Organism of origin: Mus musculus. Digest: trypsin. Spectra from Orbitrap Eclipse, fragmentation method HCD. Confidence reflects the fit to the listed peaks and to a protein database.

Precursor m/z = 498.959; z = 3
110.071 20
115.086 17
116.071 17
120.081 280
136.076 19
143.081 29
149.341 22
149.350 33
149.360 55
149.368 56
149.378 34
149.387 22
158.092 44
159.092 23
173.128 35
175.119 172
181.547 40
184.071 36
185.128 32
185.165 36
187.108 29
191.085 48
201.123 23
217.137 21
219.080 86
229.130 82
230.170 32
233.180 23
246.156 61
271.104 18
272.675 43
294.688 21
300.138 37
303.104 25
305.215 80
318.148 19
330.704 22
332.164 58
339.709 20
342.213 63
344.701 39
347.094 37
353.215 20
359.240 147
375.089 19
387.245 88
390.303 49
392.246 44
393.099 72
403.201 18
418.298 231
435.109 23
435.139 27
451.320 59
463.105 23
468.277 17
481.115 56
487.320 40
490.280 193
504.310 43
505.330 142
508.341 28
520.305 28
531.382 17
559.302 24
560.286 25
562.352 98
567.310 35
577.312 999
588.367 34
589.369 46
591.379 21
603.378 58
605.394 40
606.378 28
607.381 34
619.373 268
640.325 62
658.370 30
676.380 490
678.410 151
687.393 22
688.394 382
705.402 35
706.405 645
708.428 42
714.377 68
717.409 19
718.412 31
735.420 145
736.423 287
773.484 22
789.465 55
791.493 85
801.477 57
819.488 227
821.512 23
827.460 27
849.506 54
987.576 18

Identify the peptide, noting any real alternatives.
[+304.2071]-LSGGSLVSMLAR, very strong

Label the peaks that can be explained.
* 158.09 = y(1)-NH3
* 173.13 = int SL-CO
* 175.12 = y(1)
* 185.13 = int LA
* 187.11 = int VS
* 191.09 = int SM-CO
* 201.12 = int SL
* 219.08 = int SM
* 229.13 = y(2)-NH3
* 246.16 = y(2)
* 300.14 = int VSM-H2O
* 305.22 = tag ion
* 318.15 = int VSM
* 332.16 = int SML
* 342.21 = y(3)-NH3
* 359.24 = y(3)
* 390.30 = a(1)
* 403.20 = int SMLA
* 418.30 = b(1)
* 487.32 = b(2)-H2O
* 490.28 = y(4)
* 505.33 = b(2)
* 559.30 = y(5)-H2O
* 560.29 = y(5)-NH3
* 562.35 = b(3)
* 577.31 = y(5)
* 591.38 = a(4)
* 619.37 = b(4)
* 658.37 = y(6)-H2O
* 676.38 = y(6)
* 678.41 = a(5)
* 688.39 = b(5)-H2O
* 706.41 = b(5)
* 789.47 = y(7)
* 791.49 = a(6)
* 801.48 = b(6)-H2O
* 819.49 = b(6)
* 987.58 = b(8)-H2O